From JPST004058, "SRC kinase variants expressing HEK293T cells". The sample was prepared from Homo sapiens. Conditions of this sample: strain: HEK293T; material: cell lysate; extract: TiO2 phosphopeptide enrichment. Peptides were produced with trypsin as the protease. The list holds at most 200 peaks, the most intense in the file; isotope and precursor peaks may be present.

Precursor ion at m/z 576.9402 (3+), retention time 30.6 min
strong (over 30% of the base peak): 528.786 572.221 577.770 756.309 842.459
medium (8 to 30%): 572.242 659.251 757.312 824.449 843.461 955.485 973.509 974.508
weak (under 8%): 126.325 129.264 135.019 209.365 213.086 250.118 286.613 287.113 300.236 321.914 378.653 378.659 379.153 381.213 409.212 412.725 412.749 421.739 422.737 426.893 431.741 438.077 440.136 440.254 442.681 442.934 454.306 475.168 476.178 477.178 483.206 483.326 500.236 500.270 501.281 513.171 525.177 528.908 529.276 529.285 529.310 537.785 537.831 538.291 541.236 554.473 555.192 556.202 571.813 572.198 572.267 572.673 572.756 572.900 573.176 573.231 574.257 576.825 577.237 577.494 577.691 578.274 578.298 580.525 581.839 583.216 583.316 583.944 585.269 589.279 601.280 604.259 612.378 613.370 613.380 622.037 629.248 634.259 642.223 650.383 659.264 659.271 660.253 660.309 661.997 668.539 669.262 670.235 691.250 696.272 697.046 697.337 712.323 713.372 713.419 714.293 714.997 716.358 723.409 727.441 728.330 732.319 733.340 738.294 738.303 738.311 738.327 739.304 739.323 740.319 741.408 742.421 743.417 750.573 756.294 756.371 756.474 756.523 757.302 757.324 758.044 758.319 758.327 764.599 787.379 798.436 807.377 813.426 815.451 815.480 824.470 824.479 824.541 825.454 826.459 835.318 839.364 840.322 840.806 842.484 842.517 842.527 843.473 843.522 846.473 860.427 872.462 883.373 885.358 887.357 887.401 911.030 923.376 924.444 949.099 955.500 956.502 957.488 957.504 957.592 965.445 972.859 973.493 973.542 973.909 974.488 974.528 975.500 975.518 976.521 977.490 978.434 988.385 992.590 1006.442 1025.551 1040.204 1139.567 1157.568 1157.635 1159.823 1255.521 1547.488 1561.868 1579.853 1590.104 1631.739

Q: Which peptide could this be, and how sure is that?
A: KLQLEETMPSPY[Phospho]GR
Match probability: 0.99
Next best: none close

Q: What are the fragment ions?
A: y4²⁺ = 286.613 | y4²⁺ isotope = 287.113 | y6²⁺ = 378.659 | b7-H2O²⁺ = 412.725 | b7²⁺ = 421.739 | y3 = 475.168 | b4 = 483.326 | int QLEE = 500.236 | y4-NH3 = 555.192 | y4 = 572.221 | b5 = 612.378 | y5-NH3 = 642.223 | y5 = 659.251 | y5 isotope = 660.253 | a6 = 713.419 | b6-H2O = 723.409 | y6-H2O = 738.294 | b6 = 741.408 | y6 = 756.309 | b7-H2O = 824.449 | b7 = 842.459 | y7 = 887.357 | b8-H2O = 955.485 | b8 = 973.509 | y8 = 988.385 | b10-H2O = 1139.567 | b10 = 1157.568

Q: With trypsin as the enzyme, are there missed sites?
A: 1, located after K1.

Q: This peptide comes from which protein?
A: DNA topoisomerase 2-beta (TOP2B, Q02880), residues 1227 to 1240.

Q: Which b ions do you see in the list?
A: b4, b5, b6, b7, b8 and b10.

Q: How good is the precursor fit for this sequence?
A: Error in ppm: +2.0 (calculated m/z 576.9391).